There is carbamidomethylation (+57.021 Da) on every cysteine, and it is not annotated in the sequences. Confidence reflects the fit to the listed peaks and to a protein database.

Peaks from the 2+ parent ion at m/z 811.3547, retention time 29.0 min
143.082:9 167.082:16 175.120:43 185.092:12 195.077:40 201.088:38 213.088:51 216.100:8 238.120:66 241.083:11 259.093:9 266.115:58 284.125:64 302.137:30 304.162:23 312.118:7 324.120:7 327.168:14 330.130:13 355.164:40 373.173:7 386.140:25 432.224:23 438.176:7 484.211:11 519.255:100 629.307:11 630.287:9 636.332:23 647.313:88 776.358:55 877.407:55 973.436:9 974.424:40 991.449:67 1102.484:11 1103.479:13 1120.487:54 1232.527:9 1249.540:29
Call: ETAAEENTEQSQER, probability 99%
Mods: none | Theoretical neutral mass: 1620.6863 Da | Intensity explained: 77% | Cleavages seen: 11 of 13 | Protein: Neuronal membrane glycoprotein M6-b (GPM6B, Q13491) | Position in protein: 6-19 | Organism: Homo sapiens | Neutral mass: 1620.695 Da
Fragment assignments:
143.082 → internal-AA
175.120 → y1+
201.088 → internal-AE
213.088 → b2-H2O+
216.100 → internal-NT
241.083 → internal-EE-H2O
259.093 → internal-EE
284.125 → b3-H2O+
302.137 → b3+
304.162 → y2+
312.118 → internal-AEE-H2O
330.130 → internal-AEE
355.164 → b4-H2O+
373.173 → b4+
432.224 → y3+
484.211 → b5-H2O+
519.255 → y4+
629.307 → y5-H2O+
630.287 → y5-NH3+
647.313 → y5+
776.358 → y6+
877.407 → y7+
973.436 → y8-H2O+
974.424 → y8-NH3+
991.449 → y8+
1102.484 → y9-H2O+
1103.479 → y9-H2O+ 13C
1120.487 → y9+
1249.540 → y10+

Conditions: This one is from Homo sapiens. Dissociation method: HCD.